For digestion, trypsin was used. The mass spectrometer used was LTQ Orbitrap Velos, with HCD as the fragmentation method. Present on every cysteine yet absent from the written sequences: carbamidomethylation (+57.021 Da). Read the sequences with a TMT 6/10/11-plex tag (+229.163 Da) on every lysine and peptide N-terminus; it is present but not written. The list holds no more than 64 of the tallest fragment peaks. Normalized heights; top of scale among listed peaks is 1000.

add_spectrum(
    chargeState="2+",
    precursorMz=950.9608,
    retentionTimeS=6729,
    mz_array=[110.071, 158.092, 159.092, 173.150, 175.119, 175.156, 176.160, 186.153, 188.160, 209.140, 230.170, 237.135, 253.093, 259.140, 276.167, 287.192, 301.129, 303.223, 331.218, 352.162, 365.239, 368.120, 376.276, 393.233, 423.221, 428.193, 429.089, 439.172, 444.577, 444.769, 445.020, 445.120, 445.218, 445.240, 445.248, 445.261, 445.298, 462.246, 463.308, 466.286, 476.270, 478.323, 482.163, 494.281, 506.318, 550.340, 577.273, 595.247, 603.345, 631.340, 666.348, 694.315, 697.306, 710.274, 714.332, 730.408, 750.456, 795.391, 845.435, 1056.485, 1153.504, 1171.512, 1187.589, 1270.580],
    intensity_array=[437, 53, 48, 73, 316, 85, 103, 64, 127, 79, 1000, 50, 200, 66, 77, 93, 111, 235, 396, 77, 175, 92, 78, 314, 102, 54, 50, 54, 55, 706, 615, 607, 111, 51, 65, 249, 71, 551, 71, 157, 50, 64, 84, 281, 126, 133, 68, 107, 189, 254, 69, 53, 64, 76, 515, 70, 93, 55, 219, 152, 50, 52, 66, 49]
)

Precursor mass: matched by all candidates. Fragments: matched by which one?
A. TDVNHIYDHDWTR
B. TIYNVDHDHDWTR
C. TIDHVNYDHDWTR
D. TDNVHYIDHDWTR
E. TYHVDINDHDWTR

Candidate E.

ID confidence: 99%
Fragment matches:
immonium H	110.071
y1-NH3	158.092
immonium W	159.092
y1	175.119
HV-CO internal	209.140
cleaved tag	230.170
HV internal	237.135
DH internal	253.093
y2-NH3	259.140
y2	276.167
YH internal	301.129
a1	303.223
b1	331.218
HVD internal	352.162
DHD internal	368.120
HDW internal	439.172
y3-NH3	445.218
y3	462.246
a2	466.286
b2-H2O	476.270
NDHD internal	482.163
b2	494.281
y4	577.273
a3	603.345
b3	631.340
y5-NH3	697.306
y5	714.332
b4	730.408
b5	845.435
y8	1056.485
y9-H2O	1153.504
y9	1171.512
b8	1187.589
y10	1270.580